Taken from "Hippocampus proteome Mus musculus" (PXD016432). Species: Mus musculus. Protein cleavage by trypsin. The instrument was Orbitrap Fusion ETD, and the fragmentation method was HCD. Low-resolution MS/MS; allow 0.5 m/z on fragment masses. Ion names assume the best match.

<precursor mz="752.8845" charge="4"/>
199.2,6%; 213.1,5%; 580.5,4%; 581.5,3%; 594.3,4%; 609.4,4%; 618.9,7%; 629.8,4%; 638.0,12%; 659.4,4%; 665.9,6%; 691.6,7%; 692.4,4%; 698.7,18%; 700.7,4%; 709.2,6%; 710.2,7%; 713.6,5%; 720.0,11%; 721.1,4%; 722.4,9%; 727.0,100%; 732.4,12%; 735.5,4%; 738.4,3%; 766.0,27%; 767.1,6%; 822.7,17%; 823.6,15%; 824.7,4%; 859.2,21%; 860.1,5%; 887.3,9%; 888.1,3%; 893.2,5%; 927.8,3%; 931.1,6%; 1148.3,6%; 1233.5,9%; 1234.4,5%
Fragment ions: 618.9 -> y16^3 | 638.0 -> y17^3 or b12-H2O^2 | 732.4 -> y20^3 | 766.0 -> y21^3 | 822.7 -> y23^3 | 859.2 -> y15^2 | 927.8 -> y16^2 | 1148.3 -> y21^2 | 1233.5 -> y23^2
Rank 1: (cam)-ILEMGITGPEGHALSRPEELEAEAVFR (prob. 15%) / ILEM(cam)GITGPEGHALSRPEELEAEAVFR (prob. 10%) / anything else (prob. 75%)
The peaks do not settle the modification site.
Neutral mass: 3007.509 Da